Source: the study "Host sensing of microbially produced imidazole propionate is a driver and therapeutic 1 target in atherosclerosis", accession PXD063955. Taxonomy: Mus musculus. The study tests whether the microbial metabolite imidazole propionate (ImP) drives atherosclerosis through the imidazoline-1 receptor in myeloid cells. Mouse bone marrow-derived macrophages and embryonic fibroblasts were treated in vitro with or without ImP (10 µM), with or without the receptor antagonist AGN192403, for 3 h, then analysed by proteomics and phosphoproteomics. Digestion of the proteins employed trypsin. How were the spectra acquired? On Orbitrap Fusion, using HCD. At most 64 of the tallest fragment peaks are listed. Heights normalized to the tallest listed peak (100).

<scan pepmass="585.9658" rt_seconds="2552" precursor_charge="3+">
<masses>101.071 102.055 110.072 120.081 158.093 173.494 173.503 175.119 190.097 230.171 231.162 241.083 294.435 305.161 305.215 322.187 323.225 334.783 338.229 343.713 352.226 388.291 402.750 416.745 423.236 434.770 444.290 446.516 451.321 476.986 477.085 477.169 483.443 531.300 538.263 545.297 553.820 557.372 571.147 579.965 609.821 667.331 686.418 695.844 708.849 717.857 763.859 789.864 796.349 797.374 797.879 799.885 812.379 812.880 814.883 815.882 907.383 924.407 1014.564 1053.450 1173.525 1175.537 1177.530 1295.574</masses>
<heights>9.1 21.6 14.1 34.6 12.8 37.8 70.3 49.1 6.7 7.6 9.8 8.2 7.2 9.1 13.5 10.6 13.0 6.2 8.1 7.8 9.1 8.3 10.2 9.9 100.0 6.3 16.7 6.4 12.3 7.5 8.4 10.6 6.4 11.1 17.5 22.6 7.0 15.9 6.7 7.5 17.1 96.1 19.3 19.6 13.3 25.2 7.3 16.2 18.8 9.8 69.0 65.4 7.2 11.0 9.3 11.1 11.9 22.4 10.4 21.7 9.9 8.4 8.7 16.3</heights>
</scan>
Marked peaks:
101.071 immonium Q
102.055 immonium E
120.081 immonium F
158.093 y1-17
175.119 y1
231.162 b1(2+)
305.161 y2-17
305.215 tag ion
322.187 y2
343.713 b3-17(2+)
352.226 b3(2+)
416.745 b4(2+)
423.236 y3
538.263 y4
545.297 b6(2+)
557.372 b2-17
579.965 prec-18(3+)
609.821 b7(2+)
667.331 b8(2+)
686.418 b3-17
708.849 b9-18(2+)
717.857 b9(2+)
796.349 y6
907.383 y7-17
924.407 y7
1053.450 y8
1295.574 y10
ID: (tmtpro)-RLEEQEEDTFR (0.99)
Modified residues: a TMTpro tag on the N-terminus
Chemical formula: C68[13C]7H119N19[15N]2O27
Monoisotopic mass: 1754.8760 Da
Matched intensity: 53%
Backbone bonds with an ion: 9 of 10
Order not shown by the fragments: L2-E3